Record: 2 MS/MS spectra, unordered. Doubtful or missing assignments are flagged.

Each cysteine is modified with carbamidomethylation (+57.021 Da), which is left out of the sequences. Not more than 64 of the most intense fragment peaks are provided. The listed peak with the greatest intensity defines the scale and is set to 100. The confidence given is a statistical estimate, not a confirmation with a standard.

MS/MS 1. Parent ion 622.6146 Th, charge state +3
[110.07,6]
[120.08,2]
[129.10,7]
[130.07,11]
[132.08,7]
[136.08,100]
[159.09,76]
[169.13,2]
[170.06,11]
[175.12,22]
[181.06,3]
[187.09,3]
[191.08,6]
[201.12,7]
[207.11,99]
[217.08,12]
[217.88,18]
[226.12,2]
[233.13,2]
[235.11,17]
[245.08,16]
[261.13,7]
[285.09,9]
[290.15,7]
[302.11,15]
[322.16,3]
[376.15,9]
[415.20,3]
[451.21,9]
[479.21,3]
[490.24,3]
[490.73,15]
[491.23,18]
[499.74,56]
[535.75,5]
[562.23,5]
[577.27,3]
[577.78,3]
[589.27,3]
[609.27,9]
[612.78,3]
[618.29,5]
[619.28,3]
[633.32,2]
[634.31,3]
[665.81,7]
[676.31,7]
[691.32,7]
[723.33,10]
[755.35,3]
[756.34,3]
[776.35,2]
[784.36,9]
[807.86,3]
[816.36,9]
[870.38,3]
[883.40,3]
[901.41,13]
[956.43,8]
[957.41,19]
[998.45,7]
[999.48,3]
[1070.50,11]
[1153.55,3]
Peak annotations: y1 +R = 175.12; y2 +N[Deamidated] = 290.15; y4 +NS = 491.23; y5 +Q = 619.28; y6 +H = 756.34; y7 +N = 870.38; y8 +S = 957.41; y8++ = 479.21; y9 +I = 1070.50; y9++ = 535.75; y10++ +M[Oxidation] = 609.27; y11++ +I = 665.81; y12++ +D = 723.33; y13++ +W = 816.36; b2 +AY = 235.11; y12-CH4SO++ = 691.32; y13-CH4SO++ = 784.36; y13-NH3++ = 807.86; a2 = 207.11; internal IS = 201.12; internal IM[Oxidation]-CO = 233.13; internal IM[Oxidation] = 261.13; internal WD = 302.11; internal DIM[Oxidation] = 376.15; internal WDI = 415.20; internal WDIM[Oxidation] = 562.23; imm H = 110.07; imm Y = 136.08; imm W = 159.09
Best match: AYWDIM[Oxidation]ISNHQNSN[Deamidated]R (confidence 0.80) or AYWDIM[Oxidation]ISN[Deamidated]HQNSNR (confidence 0.15)
Protein: Serum amyloid A-4 protein (SAA4, P35542) | Residues: 38-52 | Species: Homo sapiens | Neutral mass: 1864.822 Da

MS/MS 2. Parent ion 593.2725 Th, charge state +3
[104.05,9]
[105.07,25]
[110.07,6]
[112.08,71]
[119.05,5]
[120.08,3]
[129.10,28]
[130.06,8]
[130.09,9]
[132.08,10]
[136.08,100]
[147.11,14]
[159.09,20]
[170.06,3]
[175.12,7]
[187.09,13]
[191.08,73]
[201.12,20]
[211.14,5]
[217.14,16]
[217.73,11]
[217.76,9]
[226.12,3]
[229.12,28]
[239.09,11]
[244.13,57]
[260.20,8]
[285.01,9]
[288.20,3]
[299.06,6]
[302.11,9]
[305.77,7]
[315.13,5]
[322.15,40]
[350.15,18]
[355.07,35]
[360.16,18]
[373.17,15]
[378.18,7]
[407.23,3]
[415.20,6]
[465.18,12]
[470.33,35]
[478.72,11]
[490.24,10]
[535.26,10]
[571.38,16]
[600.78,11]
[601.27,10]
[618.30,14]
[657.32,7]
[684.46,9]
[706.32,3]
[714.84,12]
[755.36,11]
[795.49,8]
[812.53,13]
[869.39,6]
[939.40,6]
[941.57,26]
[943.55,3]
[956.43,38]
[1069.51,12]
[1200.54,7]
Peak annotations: y1 +R = 175.12; y4 +NSN = 490.24; y5 +Q = 618.30; y6 +H = 755.36; y6++ = 378.18; y7 +N = 869.39; y8 +S = 956.43; y8++ = 478.72; y9 +I = 1069.51; y9++ = 535.26; y10++ +M = 600.78; y11++ +I = 657.32; y12++ +D = 714.84; b2 +YW = 350.15; b3 +D = 465.18; y5-NH3 = 601.27; y8-NH3 = 939.40; y12-NH3++ = 706.32; a2 = 322.15; internal DIM = 360.16; internal WDI = 415.20; imm M = 104.05; imm H = 110.07; imm Y = 136.08; imm W = 159.09
Best match: YWDIMISNHQNSNR (confidence 0.99)
Backbone bonds with an ion: 10 of 13 | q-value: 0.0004 | Protein: Serum amyloid A-4 protein (SAA4, P35542) | Residues: 39-52 | Species: Homo sapiens | Neutral mass: 1776.796 Da

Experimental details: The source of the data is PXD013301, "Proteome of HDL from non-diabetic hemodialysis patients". Species: Homo sapiens. The study characterises the protein composition of HDL particles isolated from plasma of non-diabetic hemodialysis patients and compares it with HDL from healthy potential kidney donors. Label-free quantification identifies HDL proteins that are more or less abundant in hemodialysis patients. Digestion enzyme: trypsin. These spectra were measured on Q Exactive.